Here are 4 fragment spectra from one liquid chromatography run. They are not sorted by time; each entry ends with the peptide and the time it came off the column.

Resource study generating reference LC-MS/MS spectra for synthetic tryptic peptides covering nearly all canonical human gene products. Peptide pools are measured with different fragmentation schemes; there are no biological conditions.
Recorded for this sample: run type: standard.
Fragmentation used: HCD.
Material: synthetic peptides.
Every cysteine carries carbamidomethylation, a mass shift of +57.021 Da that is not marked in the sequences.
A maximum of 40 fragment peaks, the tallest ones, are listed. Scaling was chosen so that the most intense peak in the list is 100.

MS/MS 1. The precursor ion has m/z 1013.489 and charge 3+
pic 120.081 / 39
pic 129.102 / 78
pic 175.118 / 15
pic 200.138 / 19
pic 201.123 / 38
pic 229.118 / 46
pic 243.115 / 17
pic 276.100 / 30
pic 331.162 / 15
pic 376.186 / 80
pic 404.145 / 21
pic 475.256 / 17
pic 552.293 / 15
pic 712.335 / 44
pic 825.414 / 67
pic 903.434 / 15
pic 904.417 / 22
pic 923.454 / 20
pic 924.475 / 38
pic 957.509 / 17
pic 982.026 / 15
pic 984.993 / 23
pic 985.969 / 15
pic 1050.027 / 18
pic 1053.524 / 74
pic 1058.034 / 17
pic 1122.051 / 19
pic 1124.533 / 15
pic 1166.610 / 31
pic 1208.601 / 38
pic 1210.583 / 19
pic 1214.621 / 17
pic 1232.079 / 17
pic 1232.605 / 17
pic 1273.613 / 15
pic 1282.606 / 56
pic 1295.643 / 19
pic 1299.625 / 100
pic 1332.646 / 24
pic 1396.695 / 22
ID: DLFVTTNYEKAGSSETEIEVICYIEK (prob. 99%)
Matched peaks:
- y4, 552.293
- y5, 712.335
- y6, 825.414
- y7, 924.475
- y8, 1053.524
- y9, 1166.610
- y10, 1295.643
- y11, 1396.695
- y19++, 1124.533
- y21++, 1232.079
- b2, 229.118
- b3, 376.186
- b4, 475.256
- b11, 1282.606
- y1-H2O, 129.102
- y22-H2O++, 1273.613
- a2, 201.123
- internal KA, 200.138
- immonium F, 120.081
Retention time: 50.2 min

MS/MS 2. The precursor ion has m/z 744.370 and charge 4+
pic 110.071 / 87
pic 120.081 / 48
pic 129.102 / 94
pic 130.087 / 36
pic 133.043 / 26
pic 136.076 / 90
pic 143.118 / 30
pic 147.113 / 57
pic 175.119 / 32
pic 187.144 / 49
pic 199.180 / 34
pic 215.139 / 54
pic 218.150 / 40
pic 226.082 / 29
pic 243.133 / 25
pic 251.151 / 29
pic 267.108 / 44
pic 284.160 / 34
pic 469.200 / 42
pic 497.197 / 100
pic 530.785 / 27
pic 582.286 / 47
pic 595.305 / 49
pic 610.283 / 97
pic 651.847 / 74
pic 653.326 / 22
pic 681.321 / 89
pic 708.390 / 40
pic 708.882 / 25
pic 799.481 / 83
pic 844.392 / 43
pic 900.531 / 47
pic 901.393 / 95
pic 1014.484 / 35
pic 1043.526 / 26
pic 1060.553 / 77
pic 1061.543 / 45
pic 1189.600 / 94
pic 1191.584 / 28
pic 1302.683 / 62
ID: TEEHLAYGIENNSTLLECTPRSLQAK (prob. 99%)
Matched peaks:
- y1, 147.113
- y2, 218.150
- y7, 799.481
- y8, 900.531
- y9, 1060.553
- y9++, 530.785
- y10, 1189.600
- y10++, 595.305
- y11, 1302.683
- y11++, 651.847
- y12++, 708.390
- b4, 497.197
- b5, 610.283
- b6, 681.321
- b7, 844.392
- b8, 901.393
- b9, 1014.484
- y1-H2O, 129.102
- y1-NH3, 130.087
- y9-NH3, 1043.526
- a5, 582.286
- a6, 653.326
- internal TL-CO, 187.144
- internal TL, 215.139
- internal IE, 243.133
- internal HL, 251.151
- internal EH, 267.108
- immonium H, 110.071
- immonium C(cam), 133.043
- immonium Y, 136.076
Retention time: 37.0 min

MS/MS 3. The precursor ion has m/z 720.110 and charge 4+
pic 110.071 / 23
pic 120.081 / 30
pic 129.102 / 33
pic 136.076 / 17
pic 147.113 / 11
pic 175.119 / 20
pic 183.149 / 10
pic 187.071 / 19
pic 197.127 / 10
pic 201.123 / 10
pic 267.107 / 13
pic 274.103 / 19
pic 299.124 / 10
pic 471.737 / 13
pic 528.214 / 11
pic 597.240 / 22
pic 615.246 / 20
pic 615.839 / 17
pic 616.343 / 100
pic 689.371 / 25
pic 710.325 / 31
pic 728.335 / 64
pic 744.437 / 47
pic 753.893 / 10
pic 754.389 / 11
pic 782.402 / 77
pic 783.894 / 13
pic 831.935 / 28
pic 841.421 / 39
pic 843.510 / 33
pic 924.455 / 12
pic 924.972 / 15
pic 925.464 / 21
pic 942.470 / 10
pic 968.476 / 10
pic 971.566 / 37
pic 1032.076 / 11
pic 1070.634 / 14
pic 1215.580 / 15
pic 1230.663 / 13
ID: HENFSLLTSGEVGEFCVQVKPSVASR (prob. 99%)
Matched peaks:
- y1, 175.119
- y6, 616.343
- y7, 744.437
- y8, 843.510
- y9, 971.566
- y10, 1070.634
- y11, 1230.663
- y11++, 615.839
- y12++, 689.371
- y13++, 753.893
- y14++, 782.402
- y15++, 831.935
- y17++, 924.972
- y18++, 968.476
- b2, 267.107
- b4, 528.214
- b5, 615.246
- b6, 728.335
- b7, 841.421
- b8, 942.470
- b8++, 471.737
- b11, 1215.580
- b5-H2O, 597.240
- b5-H2O++, 299.124
- b6-H2O, 710.325
- b8-H2O, 924.455
- internal GE, 187.071
- internal SL, 201.123
- internal SGE, 274.103
- immonium H, 110.071
- immonium F, 120.081
- y13++ isotope, 754.389
Retention time: 42.5 min

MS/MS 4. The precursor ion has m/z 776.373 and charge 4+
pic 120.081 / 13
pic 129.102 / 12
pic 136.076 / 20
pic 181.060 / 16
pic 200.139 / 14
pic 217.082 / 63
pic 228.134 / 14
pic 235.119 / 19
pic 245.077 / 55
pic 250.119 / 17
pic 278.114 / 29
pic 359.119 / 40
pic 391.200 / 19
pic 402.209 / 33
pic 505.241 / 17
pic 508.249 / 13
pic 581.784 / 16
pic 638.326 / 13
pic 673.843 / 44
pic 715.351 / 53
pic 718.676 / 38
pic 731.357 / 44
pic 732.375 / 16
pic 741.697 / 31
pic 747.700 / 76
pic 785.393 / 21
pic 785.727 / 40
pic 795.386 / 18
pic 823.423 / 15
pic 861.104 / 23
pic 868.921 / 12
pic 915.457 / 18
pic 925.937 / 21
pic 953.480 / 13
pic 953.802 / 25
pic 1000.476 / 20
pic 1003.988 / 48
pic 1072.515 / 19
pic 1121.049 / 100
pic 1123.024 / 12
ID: DENYNLLPHGVNFQDAIFPDTQENRR (prob. 99%)
Matched peaks:
- y6++, 402.209
- y8++, 508.249
- y9++, 581.784
- y10++, 638.326
- y11++, 673.843
- y12++, 731.357
- y13++, 795.386
- y14++, 868.921
- y15++, 925.937
- y17++, 1003.988
- y18++, 1072.515
- y18+++, 715.351
- y19++, 1121.049
- y19+++, 747.700
- y20+++, 785.393
- y22+++, 861.104
- y23+++, 915.457
- b2, 245.077
- b3, 359.119
- a2, 217.082
- internal NL-CO, 200.139
- internal NL, 228.134
- internal PH, 235.119
- internal NY-CO, 250.119
- internal NY, 278.114
- internal YNL, 391.200
- internal NYNL, 505.241
- immonium F, 120.081
- immonium Y, 136.076
- y20+++ isotope, 785.727
Retention time: 46.2 min